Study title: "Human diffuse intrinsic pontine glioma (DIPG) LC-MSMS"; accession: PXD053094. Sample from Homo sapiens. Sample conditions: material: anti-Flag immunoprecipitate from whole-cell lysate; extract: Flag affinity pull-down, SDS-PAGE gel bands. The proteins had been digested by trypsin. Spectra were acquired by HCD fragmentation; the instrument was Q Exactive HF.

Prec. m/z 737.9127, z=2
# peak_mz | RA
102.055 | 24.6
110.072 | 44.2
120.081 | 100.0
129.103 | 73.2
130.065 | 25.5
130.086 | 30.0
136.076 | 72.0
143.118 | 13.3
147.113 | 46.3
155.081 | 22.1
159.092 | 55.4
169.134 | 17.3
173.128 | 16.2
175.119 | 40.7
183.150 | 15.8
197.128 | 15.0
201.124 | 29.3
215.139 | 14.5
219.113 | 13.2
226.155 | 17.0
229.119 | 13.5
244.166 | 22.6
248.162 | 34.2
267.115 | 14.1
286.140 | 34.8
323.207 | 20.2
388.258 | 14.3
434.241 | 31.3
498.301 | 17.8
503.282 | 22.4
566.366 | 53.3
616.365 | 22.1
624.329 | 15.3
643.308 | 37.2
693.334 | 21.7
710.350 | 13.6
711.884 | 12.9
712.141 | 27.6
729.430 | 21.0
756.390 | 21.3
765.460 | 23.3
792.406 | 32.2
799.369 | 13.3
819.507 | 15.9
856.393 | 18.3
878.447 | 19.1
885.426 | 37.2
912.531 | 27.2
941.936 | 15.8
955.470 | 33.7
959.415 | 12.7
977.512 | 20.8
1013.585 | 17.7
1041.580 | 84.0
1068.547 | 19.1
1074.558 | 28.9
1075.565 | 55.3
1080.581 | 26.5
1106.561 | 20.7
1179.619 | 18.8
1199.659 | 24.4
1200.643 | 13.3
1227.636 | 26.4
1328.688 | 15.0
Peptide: IRVEPGLFEWTK [98%]
Modifications: none
Molecular formula: C70H107N17O18
Calculated monoisotopic mass: 1473.7980 Da
Precursor error: +8.7 ppm
Intensity explained: 40%
Neutral mass: 1473.811 Da
Identified fragments: 102.055 (imm E), 120.081 (imm F), 129.103 (y(1)-H2O+), 130.086 (y(1)-NH3+), 147.113 (y(1)+), 159.092 (imm W), 248.162 (y(2)+), 434.241 (y(3)+), 498.301 (b(4)+), 693.334 (y(5)-NH3+), 710.350 (y(5)+), 765.460 (b(7)+), 912.531 (b(8)+), 977.512 (y(8)+), 1013.585 (a(9)+), 1041.580 (b(9)+), 1106.561 (y(9)+), 1199.659 (a(10)+), 1227.636 (b(10)+), 1328.688 (b(11)+)